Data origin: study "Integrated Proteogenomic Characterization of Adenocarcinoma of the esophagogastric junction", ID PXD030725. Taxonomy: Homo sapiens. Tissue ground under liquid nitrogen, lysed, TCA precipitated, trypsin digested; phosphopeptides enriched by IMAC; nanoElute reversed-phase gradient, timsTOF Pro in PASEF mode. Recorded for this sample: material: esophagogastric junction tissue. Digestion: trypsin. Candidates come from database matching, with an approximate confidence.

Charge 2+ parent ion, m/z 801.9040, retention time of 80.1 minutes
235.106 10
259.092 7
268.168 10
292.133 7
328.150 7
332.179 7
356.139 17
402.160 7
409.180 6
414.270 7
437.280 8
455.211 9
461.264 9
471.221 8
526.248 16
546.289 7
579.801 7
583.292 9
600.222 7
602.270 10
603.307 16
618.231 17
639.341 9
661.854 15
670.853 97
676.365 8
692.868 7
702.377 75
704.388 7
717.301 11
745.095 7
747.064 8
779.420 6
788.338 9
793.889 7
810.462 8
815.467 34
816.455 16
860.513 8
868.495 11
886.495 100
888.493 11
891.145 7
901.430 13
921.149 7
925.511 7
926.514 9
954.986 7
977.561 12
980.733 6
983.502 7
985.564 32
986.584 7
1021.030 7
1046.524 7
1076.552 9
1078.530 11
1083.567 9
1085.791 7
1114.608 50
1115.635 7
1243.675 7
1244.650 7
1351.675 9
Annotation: 886.495 (y8) | 670.853 (y12^2+) | 702.377 (y6) | 1114.608 (y10) | 815.467 (y7) | 985.564 (y9) | 618.231 (b5) | 603.307 (y5) | 526.248 (internal PEEVA) | 661.854 (y12-H2O^2+) | 901.430 (b8) | 868.495 (y8-H2O) | 717.301 (b6) | 235.106 (a2) | 788.338 (b7) | 455.211 (internal PEEV) | 600.222 (b5-H2O) | 259.092 (internal EE)
Leading candidate: DFPEEVAIVEELGR 0.99
Modifications: none; Calculated mass: 1601.7937 Da; Precursor mass error: -0.2 ppm; Matched intensity: 58%; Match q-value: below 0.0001; Protein: Pro-glucagon (GCG, P01275); Position in protein: 131-144; Taxon: Homo sapiens; Order taken from the database: D1-F2, P3-E4, E10-R14